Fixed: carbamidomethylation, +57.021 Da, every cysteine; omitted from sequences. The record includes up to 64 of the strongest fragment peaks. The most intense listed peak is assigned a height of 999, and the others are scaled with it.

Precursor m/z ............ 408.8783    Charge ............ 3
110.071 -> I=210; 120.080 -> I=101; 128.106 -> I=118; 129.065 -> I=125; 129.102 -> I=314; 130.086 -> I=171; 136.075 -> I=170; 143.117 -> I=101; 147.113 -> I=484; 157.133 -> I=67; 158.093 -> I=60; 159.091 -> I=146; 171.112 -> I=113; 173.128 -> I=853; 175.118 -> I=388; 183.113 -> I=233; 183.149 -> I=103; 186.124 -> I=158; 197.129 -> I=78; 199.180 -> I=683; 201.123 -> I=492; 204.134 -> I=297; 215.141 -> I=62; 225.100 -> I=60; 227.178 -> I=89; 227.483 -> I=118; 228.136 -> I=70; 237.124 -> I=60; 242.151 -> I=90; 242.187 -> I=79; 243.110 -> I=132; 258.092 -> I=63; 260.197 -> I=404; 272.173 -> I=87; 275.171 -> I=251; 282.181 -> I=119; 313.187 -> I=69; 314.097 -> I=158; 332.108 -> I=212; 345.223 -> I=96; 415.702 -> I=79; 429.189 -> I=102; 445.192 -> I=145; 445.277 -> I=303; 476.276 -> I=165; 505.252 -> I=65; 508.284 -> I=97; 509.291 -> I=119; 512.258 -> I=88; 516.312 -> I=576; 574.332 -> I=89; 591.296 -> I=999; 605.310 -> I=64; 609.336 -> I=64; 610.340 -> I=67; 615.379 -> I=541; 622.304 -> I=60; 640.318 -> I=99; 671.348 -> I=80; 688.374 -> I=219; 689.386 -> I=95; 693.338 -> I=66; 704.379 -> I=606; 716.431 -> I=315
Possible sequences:
#1 LPPSHATWMGK, 99%
Explained intensity: 21%
Bonds covered: 6 of 10
Taxon: Bos taurus
Neutral mass: 1223.613 Da
Peaks accounted for:
110.071 -> I=210 (immonium H); 120.080 -> I=101 (?); 128.106 -> I=118 (?); 129.065 -> I=125 (?); 129.102 -> I=314 (y1-18); 130.086 -> I=171 (y1-17); 136.075 -> I=170 (?); 143.117 -> I=101 (?); 147.113 -> I=484 (y1); 157.133 -> I=67 (?); 158.093 -> I=60 (?); 159.091 -> I=146 (immonium W); 171.112 -> I=113 (?); 173.128 -> I=853 (?); 175.118 -> I=388 (?); 183.113 -> I=233 (?); 183.149 -> I=103 (a2); 186.124 -> I=158 (y2-18); 197.129 -> I=78 (?); 199.180 -> I=683 (?); 201.123 -> I=492 (?); 204.134 -> I=297 (y2); 215.141 -> I=62 (?); 225.100 -> I=60 (?); 227.178 -> I=89 (?); 227.483 -> I=118 (?); 228.136 -> I=70 (?); 237.124 -> I=60 (?); 242.151 -> I=90 (?); 242.187 -> I=79 (?); 243.110 -> I=132 (?); 258.092 -> I=63 (?); 260.197 -> I=404 (?); 272.173 -> I=87 (?); 275.171 -> I=251 (?); 282.181 -> I=119 (?); 313.187 -> I=69 (?); 314.097 -> I=158 (?); 332.108 -> I=212 (?); 345.223 -> I=96 (?); 415.702 -> I=79 (y7^2+); 429.189 -> I=102 (?); 445.192 -> I=145 (?); 445.277 -> I=303 (?); 476.276 -> I=165 (?); 505.252 -> I=65 (?); 508.284 -> I=97 (?); 509.291 -> I=119 (?); 512.258 -> I=88 (?); 516.312 -> I=576 (?); 574.332 -> I=89 (?); 591.296 -> I=999 (?); 605.310 -> I=64 (?); 609.336 -> I=64 (?); 610.340 -> I=67 (?); 615.379 -> I=541 (?); 622.304 -> I=60 (y5); 640.318 -> I=99 (?); 671.348 -> I=80 (?); 688.374 -> I=219 (?); 689.386 -> I=95 (?); 693.338 -> I=66 (y6); 704.379 -> I=606 (b7); 716.431 -> I=315 (?)
Probable second peptide in the scan: VTVAGLAGK (2+, m/z 408.25): 201.123 (b2); 275.171 (y3); 445.277 (y5); 516.312 (y6); 615.379 (y7); 716.431 (y8)

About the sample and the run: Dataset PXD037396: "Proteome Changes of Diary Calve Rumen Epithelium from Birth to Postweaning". The specimen is from Bos taurus. Sample conditions: strain: Holstein; material: rumen epithelium. The protein sample was treated with trypsin for digestion. Note that the data were acquired on Q Exactive HF with HCD fragmentation.